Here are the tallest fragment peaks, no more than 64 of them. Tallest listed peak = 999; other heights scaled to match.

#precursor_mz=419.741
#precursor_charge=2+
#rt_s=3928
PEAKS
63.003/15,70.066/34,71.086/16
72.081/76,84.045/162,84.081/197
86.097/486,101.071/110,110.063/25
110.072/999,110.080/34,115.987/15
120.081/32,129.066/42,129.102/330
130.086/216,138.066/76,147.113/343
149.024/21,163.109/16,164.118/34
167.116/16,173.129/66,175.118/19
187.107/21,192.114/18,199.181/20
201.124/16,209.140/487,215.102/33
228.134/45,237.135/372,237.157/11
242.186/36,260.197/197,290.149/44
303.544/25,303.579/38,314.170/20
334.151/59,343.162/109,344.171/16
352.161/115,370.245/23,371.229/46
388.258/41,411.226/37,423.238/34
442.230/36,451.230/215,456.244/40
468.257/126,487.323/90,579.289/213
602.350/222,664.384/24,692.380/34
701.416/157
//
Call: HVDVQLK
How sure: 0.99
Modified residues: none
Intensity explained: 88%
Cleavages seen: 6 of 6
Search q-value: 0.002
Source protein: Isocitrate dehydrogenase [NADP], mitochondrial (IDH2, Q04467)
Marked peaks: 110.07 is Imm-H; 209.14 is a2; 86.10 is Imm-L/I; 237.14 is b2; 147.11 is y1; 129.10 is y1-H2O; 602.35 is y5; 130.09 is y1-NH3; 451.23 is b4; 579.29 is b5; 260.20 is y2; 84.08 is Imm-K-NH3; 84.05 is Imm-Q-NH3; 701.42 is y6; 352.16 is b3; 101.07 is Imm-Q; 343.16 is internal DVQ; 487.32 is y4; 72.08 is Imm-V; 334.15 is b3-H2O; 371.23 is y3-NH3; 228.13 is internal VQ; 290.15 is b5²⁺; 388.26 is y3; 456.24 is internal DVQL; 411.23 is precursor-NH3²⁺; 442.23 is internal VDVQ; 242.19 is y2-H2O; 692.38 is b6; 423.24 is a4; 215.10 is internal VD; 370.25 is y3-H2O; 187.11 is internal VD-CO; 314.17 is internal VDV

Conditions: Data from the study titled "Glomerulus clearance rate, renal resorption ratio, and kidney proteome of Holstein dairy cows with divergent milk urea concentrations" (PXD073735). The sample under study is from Bos taurus. Recorded for this sample: strain: German Holstein; material: kidney cortex and medulla; medium: total mixed ration, 15% crude protein. The digesting enzyme was trypsin. Acquired on Q Exactive HF.